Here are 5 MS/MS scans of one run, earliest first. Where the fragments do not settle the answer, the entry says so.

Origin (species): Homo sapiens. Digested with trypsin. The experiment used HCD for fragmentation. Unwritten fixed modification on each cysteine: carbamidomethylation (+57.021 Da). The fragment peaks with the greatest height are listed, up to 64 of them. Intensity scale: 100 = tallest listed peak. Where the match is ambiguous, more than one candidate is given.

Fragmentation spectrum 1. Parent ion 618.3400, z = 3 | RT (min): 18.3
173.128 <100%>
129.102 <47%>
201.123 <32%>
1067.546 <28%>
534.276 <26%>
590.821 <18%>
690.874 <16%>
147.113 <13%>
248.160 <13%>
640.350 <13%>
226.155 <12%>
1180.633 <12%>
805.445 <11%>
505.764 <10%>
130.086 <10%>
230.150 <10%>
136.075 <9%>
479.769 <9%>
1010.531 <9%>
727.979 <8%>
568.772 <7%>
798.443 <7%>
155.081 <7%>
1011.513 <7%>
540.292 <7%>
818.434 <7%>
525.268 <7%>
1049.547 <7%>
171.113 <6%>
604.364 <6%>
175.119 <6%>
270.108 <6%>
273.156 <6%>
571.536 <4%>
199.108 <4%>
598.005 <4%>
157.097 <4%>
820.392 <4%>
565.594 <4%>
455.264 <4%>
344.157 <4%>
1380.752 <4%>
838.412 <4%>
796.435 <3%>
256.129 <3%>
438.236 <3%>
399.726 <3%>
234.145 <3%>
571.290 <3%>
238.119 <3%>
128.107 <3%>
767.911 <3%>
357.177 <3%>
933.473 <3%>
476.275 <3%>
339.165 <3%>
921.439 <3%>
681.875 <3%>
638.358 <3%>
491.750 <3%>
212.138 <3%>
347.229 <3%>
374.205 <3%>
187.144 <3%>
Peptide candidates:
- [Carbamyl]-TVTKTVIGPDGHKEVTK	almost certain
Bonds covered: 12 of 16
Identified fragments:
- 129.102: y1-H2O
- 130.086: y1-NH3
- 147.113: y1
- 155.081: int(GP)
- 171.113: int(IG)
- 173.128: int(VT-CO)
- 201.123: int(VT)
- 230.150: y2-H2O
- 248.160: y2
- 270.108: int(GPD)
- 347.229: y3
- 399.726: y7(2+)
- 455.264: b4-H2O
- 476.275: y4
- 505.764: y9(2+)
- 525.268: y10-H2O(2+)
- 534.276: y10(2+)
- 590.821: y11(2+)
- 604.364: y5
- 640.350: y12(2+)
- 681.875: y13-H2O(2+)
- 690.874: y13(2+)
- 796.435: y15-H2O(2+)
- 798.443: y7
- 805.445: y15(2+)
- 1010.531: y9
- 1049.547: y10-H2O
- 1067.546: y10
- 1180.633: y11
- 1380.752: y13

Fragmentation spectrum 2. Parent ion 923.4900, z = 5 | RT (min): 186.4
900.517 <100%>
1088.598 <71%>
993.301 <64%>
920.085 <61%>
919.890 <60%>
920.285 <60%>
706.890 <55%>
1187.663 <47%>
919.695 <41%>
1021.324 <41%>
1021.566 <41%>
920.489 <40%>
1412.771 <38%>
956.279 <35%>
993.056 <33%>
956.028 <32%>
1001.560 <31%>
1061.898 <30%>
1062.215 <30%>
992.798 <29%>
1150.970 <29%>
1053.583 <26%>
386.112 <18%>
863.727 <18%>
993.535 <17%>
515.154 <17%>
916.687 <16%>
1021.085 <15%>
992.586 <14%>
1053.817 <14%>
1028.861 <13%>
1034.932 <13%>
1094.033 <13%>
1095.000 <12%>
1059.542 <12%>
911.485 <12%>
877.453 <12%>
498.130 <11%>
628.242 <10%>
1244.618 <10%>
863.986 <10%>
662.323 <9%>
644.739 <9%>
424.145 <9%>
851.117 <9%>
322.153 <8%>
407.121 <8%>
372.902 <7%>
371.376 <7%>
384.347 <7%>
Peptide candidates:
- QNCELFEQLGEYKFQNALLVRYTKKVPQVSTPTLVEVSR at M+1	less likely
- Q[Deamidated]NCELFEQLGEYKFQNALLVRYTKKVPQVSTPTLVEVSR	less likely
Identified fragments (top candidate):
- 386.112: b3-NH3
- 515.154: b4-NH3
- 628.242: b5-NH3
- 706.890: y13(2+)
- 900.517: y8
- 919.695: parent-H2O(5+)
- 919.890: parent-NH3(5+)
- 920.085: parent-NH3(5+) M+1
- 920.285: parent-NH3(5+) M+2
- 920.489: parent-NH3(5+) M+3
- 1001.560: y9
- 1088.598: y10
- 1150.970: y30(3+)
- 1187.663: y11
- 1412.771: y13

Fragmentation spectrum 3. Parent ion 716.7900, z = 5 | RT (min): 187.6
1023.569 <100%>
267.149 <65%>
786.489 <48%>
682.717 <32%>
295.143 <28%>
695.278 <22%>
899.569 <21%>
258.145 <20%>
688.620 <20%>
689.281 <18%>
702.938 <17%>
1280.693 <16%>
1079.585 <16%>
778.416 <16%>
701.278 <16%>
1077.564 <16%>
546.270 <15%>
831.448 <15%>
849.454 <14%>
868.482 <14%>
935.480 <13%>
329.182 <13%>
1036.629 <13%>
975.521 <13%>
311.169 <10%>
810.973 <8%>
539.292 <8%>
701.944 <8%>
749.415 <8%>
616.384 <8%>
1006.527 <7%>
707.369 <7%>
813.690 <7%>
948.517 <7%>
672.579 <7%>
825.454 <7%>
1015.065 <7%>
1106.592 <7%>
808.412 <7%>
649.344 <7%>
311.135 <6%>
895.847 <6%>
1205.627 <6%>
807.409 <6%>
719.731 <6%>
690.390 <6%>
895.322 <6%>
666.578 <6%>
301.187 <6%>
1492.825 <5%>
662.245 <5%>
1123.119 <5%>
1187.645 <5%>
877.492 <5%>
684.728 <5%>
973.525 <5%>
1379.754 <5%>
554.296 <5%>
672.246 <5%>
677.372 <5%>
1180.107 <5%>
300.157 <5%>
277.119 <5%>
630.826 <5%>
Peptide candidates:
- GSLAAVAHAQSLVEAQPNVDKLVEDHLAVQSLIR at M+1	more likely than not
- GSLAAVAHAQ[Deamidated]SLVEAQPNVDKLVEDHLAVQSLIR	less likely
Identified fragments (top candidate):
- 258.145: b3
- 300.157: int(VEA)
- 301.187: a4
- 311.169: b4-H2O
- 329.182: b4
- 554.296: int(PNVDK)
- 616.384: y5
- 682.717: y18(3+)
- 690.390: y12(2+)
- 778.416: b9
- 786.489: y7
- 807.409: b17-NH3(2+)
- 810.973: y14(2+)
- 868.482: y15(2+)
- 899.569: y8
- 1015.065: y18-NH3(2+)
- 1023.569: y18(2+)
- 1036.629: y9
- 1106.592: b12
- 1123.119: y20(2+)
- 1187.645: y21(2+)
- 1205.627: b24-H2O(2+)
- 1280.693: y11
- 1379.754: y12
- 1492.825: y13

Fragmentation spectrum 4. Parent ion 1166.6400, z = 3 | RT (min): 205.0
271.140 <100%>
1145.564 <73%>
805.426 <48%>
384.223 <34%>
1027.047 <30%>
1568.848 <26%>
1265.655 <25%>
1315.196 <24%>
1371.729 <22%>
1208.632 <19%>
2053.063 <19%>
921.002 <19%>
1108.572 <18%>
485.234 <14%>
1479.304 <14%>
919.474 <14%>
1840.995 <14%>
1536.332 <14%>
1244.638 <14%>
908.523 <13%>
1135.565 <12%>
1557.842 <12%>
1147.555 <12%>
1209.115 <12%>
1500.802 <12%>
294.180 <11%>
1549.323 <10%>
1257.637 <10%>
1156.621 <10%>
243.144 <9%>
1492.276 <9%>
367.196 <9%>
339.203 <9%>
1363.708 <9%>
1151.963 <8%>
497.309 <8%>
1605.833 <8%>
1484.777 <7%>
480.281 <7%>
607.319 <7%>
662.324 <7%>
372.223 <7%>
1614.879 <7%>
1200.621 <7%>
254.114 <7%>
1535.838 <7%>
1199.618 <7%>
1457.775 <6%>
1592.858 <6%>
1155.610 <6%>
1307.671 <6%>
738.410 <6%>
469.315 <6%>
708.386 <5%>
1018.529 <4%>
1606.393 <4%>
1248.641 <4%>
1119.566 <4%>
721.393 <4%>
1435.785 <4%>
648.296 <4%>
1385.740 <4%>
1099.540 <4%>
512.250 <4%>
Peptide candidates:
- [Carbamyl]-NGVILSKLVNSLYPDGSKPVKVPENPPSMVFK at M+1	about even
- N[Deamidated]GVILSK[Carbamyl]LVNSLYPDGSKPVKVPENPPSMVFK	less likely
- [Carbamyl]-N[Deamidated]GVILSKLVNSLYPDGSKPVKVPENPPSMVFK	less likely
Identified fragments (top candidate):
- 294.180: y2
- 485.234: int(PDGSK)
- 512.250: int(PPSMV)
- 738.410: b7-NH3
- 805.426: y7
- 919.474: y8
- 921.002: y17(2+)
- 1018.529: y19-NH3(2+)
- 1027.047: y19(2+)
- 1108.572: y20(2+)
- 1145.564: y10
- 1199.618: y22-H2O(2+)
- 1208.632: y22(2+)
- 1244.638: y11
- 1265.655: y23(2+)
- 1315.196: y24(2+)
- 1371.729: y25(2+)
- 1435.785: y26(2+)
- 1479.304: y27(2+)
- 1535.838: y28(2+)
- 1536.332: y28(2+) M+1
- 1568.848: y14
- 1840.995: y17
- 2053.063: y19

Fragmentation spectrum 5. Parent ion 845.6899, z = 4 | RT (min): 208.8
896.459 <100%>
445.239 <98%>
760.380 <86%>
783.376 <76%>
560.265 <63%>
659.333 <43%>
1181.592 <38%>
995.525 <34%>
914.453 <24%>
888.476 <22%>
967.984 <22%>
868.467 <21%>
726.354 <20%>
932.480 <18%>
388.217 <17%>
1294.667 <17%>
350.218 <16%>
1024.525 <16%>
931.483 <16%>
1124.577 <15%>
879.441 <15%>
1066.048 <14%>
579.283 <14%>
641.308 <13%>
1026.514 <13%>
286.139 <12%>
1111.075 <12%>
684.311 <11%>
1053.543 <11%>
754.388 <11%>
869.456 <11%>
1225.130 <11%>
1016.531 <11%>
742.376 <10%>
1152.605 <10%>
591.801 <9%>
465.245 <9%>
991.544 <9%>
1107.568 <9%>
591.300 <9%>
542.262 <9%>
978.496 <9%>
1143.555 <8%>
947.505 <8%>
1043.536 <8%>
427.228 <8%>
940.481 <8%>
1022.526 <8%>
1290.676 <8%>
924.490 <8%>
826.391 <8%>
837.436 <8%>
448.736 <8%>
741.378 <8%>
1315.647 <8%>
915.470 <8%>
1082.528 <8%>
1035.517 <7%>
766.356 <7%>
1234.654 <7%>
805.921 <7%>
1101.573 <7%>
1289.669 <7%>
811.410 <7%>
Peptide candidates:
- VIHDNFGIVEGLMTTVHAITATQK[Carbamyl]TVDGPSGK	almost certain
Bonds covered: 19 of 31
Identified fragments:
- 286.139: int(VEG)
- 350.218: b3
- 388.217: y4
- 427.228: y5-H2O
- 445.239: y5
- 448.736: b8(2+)
- 465.245: b4
- 542.262: y6-H2O
- 560.265: y6
- 579.283: b5
- 591.300: b11(2+)
- 591.801: b11(2+) M+1
- 659.333: y7
- 726.354: b6
- 742.376: y8-H2O
- 760.380: y8
- 766.356: b7-NH3
- 783.376: b7
- 868.467: a8
- 879.441: b8-NH3
- 896.459: b8
- 914.453: y9-NH3
- 931.483: y9
- 932.480: b17(2+)
- 967.984: b18(2+)
- 978.496: b9-NH3
- 995.525: b9
- 1024.525: b19(2+)
- 1043.536: y20(2+)
- 1066.048: b20-H2O(2+)
- 1101.573: b21-H2O(2+)
- 1124.577: b10
- 1143.555: y11-NH3
- 1181.592: b11
- 1225.130: b23(2+)
- 1290.676: y25-NH3(2+)
- 1294.667: b12
- 1315.647: y13-NH3